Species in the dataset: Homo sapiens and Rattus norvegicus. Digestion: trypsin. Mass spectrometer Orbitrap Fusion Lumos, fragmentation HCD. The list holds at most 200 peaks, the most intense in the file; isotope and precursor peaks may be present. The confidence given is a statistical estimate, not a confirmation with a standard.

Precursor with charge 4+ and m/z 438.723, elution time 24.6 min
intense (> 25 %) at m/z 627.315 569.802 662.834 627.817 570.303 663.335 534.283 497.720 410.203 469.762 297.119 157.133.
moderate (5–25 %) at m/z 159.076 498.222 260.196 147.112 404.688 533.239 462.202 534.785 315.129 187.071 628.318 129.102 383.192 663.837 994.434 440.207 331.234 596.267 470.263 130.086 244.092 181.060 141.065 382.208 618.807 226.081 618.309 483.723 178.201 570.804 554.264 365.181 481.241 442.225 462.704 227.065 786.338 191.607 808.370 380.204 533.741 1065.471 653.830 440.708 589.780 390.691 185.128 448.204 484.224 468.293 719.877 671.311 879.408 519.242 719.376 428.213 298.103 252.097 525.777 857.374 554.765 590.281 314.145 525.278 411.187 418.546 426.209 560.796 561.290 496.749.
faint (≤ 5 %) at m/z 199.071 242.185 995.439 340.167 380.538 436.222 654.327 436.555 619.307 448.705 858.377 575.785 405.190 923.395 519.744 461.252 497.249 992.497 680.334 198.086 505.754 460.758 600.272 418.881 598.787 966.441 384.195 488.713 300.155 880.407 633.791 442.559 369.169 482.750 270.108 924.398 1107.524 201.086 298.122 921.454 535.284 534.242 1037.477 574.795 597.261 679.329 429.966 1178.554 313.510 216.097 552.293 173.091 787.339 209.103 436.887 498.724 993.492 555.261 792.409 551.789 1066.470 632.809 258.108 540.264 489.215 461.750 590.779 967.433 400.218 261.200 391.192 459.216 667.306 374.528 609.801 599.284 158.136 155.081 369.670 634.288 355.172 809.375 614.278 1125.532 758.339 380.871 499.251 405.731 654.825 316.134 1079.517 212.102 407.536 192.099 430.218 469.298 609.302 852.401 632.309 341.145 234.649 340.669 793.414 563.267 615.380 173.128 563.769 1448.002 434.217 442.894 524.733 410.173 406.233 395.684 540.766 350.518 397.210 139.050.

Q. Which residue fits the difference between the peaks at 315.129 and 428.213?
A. Observed difference: 113.084. Matching residue: leucine or isoleucine (L/I). Residue mass: 113.084.

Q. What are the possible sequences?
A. QDAIADAEQRGEHALK (99%)

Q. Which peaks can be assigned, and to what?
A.
627.315 y11^2+
569.802 y10^2+
662.834 y12^2+
627.817 y11^2+ M+1
570.303 y10^2+ M+1
663.335 y12^2+ M+1
534.283 y9^2+
410.203 b4-H2O
469.762 y8^2+
297.119 b3-H2O
157.133 internal-AI-CO
159.076 internal-DA-CO
260.196 y2
147.112 y1
534.785 y9^2+ M+1
315.129 b3
187.071 internal-DA
628.318 y11^2+ M+2
129.102 y1-H2O
663.837 y12^2+ M+2
331.234 y3
596.267 b6-H2O
470.263 y8^2+ M+1
130.086 y1-NH3
244.092 b2
618.807 y11-NH3^2+
226.081 b2-H2O
618.309 y11-H2O^2+
570.804 y10^2+ M+2
481.241 b5-H2O
442.225 y12^3+
227.065 b2-NH3
380.204 y10^3+
653.830 y12-H2O^2+
185.128 internal-AI
468.293 y4
719.877 y13^2+ M+1
719.376 y13^2+
428.213 b4
298.103 b3-NH3
525.777 y9-H2O^2+ M+1
525.278 y9-H2O^2+
411.187 b4-NH3
418.546 y11^3+
560.796 y10-H2O^2+
561.290 y10-NH3^2+
242.185 y2-H2O
380.538 y10^3+ M+1
654.327 y12-H2O^2+ M+1
619.307 y11-NH3^2+ M+1
461.252 y8-NH3^2+
460.758 y8-H2O^2+
418.881 y11^3+ M+1
300.155 internal-DAI
633.791 b12-H2O^2+
442.559 y12^3+ M+1
201.086 internal-AE
298.122 b3-H2O M+1
535.284 y9^2+ M+2
313.510 y8^3+
216.097 a2
173.091 internal-AE-CO
209.103 internal-HA
258.108 internal-EQ
461.750 y8-NH3^2+ M+1
400.218 a4
261.200 y2 M+1
667.306 b7-H2O
158.136 internal-AI-CO M+1
634.288 b12-H2O^2+ M+1
614.278 b6
380.871 y10^3+ M+2
499.251 b5
405.731 y7^2+
654.825 y12-H2O^2+ M+2
316.134 b3 M+1
469.298 y4 M+1
234.649 y4^2+
434.217 prec-H2O^4+
442.894 y12^3+ M+2
406.233 y7^2+ M+1

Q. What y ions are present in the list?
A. y1, y2, y3, y4, y7, y8, y9, y10, y11, y12 and y13.

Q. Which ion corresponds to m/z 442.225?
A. You are looking at y12^3+ at m/z 442.225, which corresponds to the last 12 residues (ADAEQRGEHALK), charge 3+.

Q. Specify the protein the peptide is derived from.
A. Keratin, type II cytoskeletal 2 epidermal (KRT2, P35908, Homo sapiens), residues 421 to 436.